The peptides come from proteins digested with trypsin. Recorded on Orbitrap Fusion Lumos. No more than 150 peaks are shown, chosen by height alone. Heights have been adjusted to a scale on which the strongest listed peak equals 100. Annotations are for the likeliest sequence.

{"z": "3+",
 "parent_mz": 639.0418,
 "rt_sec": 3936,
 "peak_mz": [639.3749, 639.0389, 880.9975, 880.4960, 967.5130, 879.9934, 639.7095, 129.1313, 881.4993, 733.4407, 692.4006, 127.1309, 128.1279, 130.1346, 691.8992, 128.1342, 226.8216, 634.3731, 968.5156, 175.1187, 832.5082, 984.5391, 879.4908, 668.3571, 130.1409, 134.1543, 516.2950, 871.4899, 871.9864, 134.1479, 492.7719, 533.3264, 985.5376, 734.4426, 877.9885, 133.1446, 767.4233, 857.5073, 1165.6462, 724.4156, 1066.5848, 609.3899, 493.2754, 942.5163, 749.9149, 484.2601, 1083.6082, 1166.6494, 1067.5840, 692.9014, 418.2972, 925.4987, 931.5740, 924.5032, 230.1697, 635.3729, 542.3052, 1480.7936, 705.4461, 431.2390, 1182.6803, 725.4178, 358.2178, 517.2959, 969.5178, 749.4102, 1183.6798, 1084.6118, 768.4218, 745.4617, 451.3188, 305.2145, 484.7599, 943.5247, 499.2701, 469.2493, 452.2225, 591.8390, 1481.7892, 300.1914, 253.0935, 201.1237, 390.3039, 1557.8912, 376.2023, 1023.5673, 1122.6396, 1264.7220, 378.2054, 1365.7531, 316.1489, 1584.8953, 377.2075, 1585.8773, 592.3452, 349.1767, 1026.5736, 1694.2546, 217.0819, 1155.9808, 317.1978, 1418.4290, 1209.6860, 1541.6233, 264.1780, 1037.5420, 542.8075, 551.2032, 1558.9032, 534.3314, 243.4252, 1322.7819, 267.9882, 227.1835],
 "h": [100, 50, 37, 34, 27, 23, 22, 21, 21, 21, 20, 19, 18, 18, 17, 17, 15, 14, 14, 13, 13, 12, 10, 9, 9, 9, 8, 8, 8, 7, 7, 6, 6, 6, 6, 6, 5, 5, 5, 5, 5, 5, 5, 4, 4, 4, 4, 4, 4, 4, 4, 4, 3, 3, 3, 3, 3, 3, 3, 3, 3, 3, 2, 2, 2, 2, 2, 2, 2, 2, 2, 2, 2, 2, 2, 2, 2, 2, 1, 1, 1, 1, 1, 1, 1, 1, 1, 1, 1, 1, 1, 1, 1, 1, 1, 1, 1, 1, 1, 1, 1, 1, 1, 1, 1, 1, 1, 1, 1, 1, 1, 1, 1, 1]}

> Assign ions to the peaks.
175.1187 is y1; 516.2950 is y4; 984.5391 is y8; 492.7719 is y8^2; 1083.6082 is y9; 542.3052 is y9^2; 1182.6803 is y10; 591.8390 is y10^2; 691.8992 is y12^2; 749.4102 is y13^2; 418.2972 is b1; 533.3264 is b2; 634.3731 is b3; 733.4407 is b4; 832.5082 is b5; 931.5740 is b6; 499.2701 is y4-NH3; 967.5130 is y8-NH3; 484.2601 is y8-NH3^2; 1066.5848 is y9-NH3; 1165.6462 is y10-NH3; 1264.7220 is y11-NH3; 1365.7531 is y12-NH3; 1480.7936 is y13-NH3; 390.3039 is a1; 705.4461 is a4; 639.0389 is precursor^3; 201.1237 is internal TV; 217.0819 is internal DT; 300.1914 is internal TVV; 316.1489 is internal DTV; 469.2493 is internal PTNR; 305.2145 is tag ion; 127.1309 is tag reporter; 128.1279 is tag reporter; 128.1342 is tag reporter; 129.1313 is tag reporter; 130.1346 is tag reporter; 130.1409 is tag reporter; 133.1446 is tag reporter; 134.1479 is tag reporter; 134.1543 is tag reporter; 484.7599 is y8-NH3^2 13C; 493.2754 is y8^2 13C; 517.2959 is y4 13C; 534.3314 is b2 13C; 542.8075 is y9^2 13C; 592.3452 is y10^2 13C; 635.3729 is b3 13C; 639.3749 is precursor^3 13C; 639.7095 is precursor^3 13C2; 692.4006 is y12^2 13C; 692.9014 is y12^2 13C2; 734.4426 is b4 13C; 749.9149 is y13^2 13C; 968.5156 is y8-NH3 13C; 969.5178 is y8-NH3 13C2; 985.5376 is y8 13C; 1067.5840 is y9-NH3 13C; 1084.6118 is y9 13C; 1166.6494 is y10-NH3 13C; 1183.6798 is y10 13C; 1481.7892 is y13-NH3 13C

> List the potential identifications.
[TMTpro]-LDTVVVPTNRPMIR (99%)

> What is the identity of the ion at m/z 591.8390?
Ion y10^2 is the peak at m/z 591.8390: the last 10 residues (VVPTNRPMIR), charge 2+.

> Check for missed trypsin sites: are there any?
None were missed.